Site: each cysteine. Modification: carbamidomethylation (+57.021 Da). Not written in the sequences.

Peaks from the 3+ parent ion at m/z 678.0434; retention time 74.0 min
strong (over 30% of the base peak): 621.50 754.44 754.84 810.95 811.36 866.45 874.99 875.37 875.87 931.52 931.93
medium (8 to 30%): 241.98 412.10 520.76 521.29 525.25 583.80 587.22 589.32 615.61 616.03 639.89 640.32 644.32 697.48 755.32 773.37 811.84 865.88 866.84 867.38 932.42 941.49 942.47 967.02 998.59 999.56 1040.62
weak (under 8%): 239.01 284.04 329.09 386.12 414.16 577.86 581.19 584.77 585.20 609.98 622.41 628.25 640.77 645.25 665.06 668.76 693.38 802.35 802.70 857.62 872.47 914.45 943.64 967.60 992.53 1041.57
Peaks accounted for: 810.95 y(15)^2+ | 875.37 y(16)^2+ | 754.84 y(14)^2+ | 931.52 y(17)^2+ | 639.89 y(12)^2+ | 967.02 y(18)^2+ | 520.76 y(10)^2+ | 697.48 y(13)^2+ | 412.10 b(4) | 587.22 y(5) | 583.80 y(16)^3+ | 1040.62 y(10) | 525.25 b(5) | 773.37 y(7) | 589.32 y(11)^2+ | 1041.57 y(10) M+1 | 992.53 b(9) | 872.47 y(8) | 284.04 b(3)
Candidates: {"VAIQLNDTHPAVSVAELVR": "99%"}
Mods: none
Chemical formula: C89H150N26O28
Precursor error: -1.4 ppm
Bond coverage: 12 of 18
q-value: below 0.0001
Observed mass: 2031.108 Da

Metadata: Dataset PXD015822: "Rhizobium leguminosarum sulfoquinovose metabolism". The sample was taken from Rhizobium cf. leguminosarum. Sample details: material: whole cell lysate; treatment: sulfoquinovose. Digestion protease: trypsin. How were the spectra acquired? On LTQ Orbitrap Elite, using CID. Fragment tolerance: 0.5 m/z.